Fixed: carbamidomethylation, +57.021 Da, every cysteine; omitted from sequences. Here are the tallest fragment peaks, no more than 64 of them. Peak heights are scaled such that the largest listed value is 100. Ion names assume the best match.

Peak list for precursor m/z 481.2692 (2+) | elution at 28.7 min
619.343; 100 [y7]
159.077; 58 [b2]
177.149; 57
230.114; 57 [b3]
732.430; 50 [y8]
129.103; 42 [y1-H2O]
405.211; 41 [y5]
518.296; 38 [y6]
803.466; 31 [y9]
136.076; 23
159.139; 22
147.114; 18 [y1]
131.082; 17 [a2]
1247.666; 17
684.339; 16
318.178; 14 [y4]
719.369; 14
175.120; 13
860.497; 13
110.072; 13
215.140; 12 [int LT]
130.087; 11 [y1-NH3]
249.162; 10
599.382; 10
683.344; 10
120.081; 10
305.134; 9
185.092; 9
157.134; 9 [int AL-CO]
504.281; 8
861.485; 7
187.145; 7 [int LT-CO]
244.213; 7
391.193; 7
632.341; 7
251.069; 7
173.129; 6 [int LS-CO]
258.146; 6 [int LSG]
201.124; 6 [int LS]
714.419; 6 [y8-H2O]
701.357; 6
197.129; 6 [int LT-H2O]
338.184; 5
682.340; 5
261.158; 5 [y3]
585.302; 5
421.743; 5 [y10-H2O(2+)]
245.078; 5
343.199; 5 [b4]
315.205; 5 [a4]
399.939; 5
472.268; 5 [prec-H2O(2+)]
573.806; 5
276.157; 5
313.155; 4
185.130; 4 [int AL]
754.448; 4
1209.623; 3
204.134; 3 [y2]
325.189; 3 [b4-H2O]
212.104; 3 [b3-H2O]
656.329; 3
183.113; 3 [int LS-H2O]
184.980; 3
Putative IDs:
- TGALTLSGGGK (prob. 99%)
Mods: none; Monoisotopic mass: 960.5240 Da; Intensity explained: 62%; Taxon: Mus musculus; Order not shown by the fragments: T1-G2

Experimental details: The sample comes from Mus musculus. The sample: material: hematopoietic stem cells. Protein digestion was performed with trypsin. Spectrometer: Orbitrap Fusion Lumos.